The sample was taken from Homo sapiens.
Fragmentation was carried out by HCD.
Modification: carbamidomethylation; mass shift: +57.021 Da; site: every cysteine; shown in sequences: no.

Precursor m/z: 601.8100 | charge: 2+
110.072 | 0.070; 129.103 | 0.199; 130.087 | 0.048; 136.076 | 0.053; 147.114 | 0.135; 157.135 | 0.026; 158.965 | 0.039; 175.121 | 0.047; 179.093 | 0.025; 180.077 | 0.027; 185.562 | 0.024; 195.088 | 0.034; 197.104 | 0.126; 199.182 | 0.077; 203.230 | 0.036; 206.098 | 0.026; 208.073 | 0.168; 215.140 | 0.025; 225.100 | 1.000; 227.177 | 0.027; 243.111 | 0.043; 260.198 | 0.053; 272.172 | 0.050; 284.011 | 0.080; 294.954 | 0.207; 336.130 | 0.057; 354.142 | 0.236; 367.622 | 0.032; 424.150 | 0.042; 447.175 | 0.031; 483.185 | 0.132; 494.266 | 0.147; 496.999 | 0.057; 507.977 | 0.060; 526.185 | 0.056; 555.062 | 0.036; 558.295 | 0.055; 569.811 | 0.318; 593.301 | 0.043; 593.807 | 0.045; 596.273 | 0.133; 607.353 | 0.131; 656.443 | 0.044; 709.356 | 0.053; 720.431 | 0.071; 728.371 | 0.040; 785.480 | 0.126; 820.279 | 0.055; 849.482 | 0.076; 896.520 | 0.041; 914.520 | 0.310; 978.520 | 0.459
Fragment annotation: 147.114 y1, 260.198 y2, 494.266 y4, 607.353 y5, 720.431 y6, 849.482 y7, 978.520 y8, 558.295 y9^2, 225.100 b2, 354.142 b3, 483.185 b4, 596.273 b5, 709.356 b6, 129.103 y1-H2O, 130.087 y1-NH3, 785.480 y7-CH4SO, 914.520 y8-CH4SO, 336.130 b3-H2O, 197.104 a2, 569.811 p-CH4SO^2, 593.301 p-NH3^2, 199.182 int IL-CO, 227.177 int IL, 110.072 imm H, 593.807 p-NH3^2 iso1
Shortlist:
1) SHEEILSM[Oxidation]LK - almost certain
Precursor error: +3.5 ppm; Share of listed intensity explained: 75%; Bond coverage: 8 of 9; Protein: Myosin-10 (MYH10, P35580); Protein positions: 339-348; Taxon: Homo sapiens; Neutral mass: 1201.605 Da; Order not shown by the fragments: S7-M8